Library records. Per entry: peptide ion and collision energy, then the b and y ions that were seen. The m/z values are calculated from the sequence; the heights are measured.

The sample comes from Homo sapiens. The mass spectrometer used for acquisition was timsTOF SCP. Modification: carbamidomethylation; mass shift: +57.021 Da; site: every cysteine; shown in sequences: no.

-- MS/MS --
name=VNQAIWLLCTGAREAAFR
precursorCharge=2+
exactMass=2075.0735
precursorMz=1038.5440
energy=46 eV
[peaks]
526.298 / 999 "b5+"
825.462 / 880 "b7+"
342.177 / 828 "b3+"
464.262 / 776 "y4+"
593.304 / 552 "y5+"
413.214 / 500 "b4+"

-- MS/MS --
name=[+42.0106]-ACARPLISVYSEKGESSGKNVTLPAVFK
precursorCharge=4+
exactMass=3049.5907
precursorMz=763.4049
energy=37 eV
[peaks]
831.465 / 999 "y16++"
895.986 / 871 "y17++"
251.116 / 854 "b4++"
939.457 / 854 "b17++"
558.842 / 837 "y10++"
274.086 / 760 "b2+"
939.502 / 717 "y18++"
775.471 / 623 "y7+"
852.425 / 580 "b15++"
1021.034 / 580 "y19++"
630.824 / 563 "b11++"
464.287 / 555 "y4+"
393.250 / 546 "y3+"
674.424 / 495 "y6+"
561.340 / 478 "y5+"
456.242 / 470 "b8++"
501.224 / 461 "b4+"
587.308 / 435 "b10++"
1032.015 / 418 "b19++"
294.181 / 401 "y2+"
711.361 / 393 "b6+"
895.941 / 393 "b16++"
1010.545 / 393 "b9+"
911.477 / 376 "b8+"
988.583 / 341 "y9+"
767.417 / 333 "y15++"
738.906 / 324 "y14++"
874.540 / 248 "y8+"
824.445 / 222 "b7+"
412.726 / 94 "b7++"
1452.750 / 94 "b27++"
967.967 / 77 "b18++"
1170.626 / 77 "y22++"

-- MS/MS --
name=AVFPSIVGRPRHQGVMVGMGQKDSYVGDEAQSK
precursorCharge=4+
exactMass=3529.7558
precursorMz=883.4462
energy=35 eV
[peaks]
562.283 / 999 "y5+"
734.332 / 690 "y7+"
433.241 / 583 "y4+"
677.310 / 583 "y6+"
833.400 / 511 "y8+"
1083.495 / 500 "y10+"
663.812 / 309 "y12++"
362.203 / 285 "y3+"
866.975 / 262 "b16++"
1198.522 / 143 "y11+"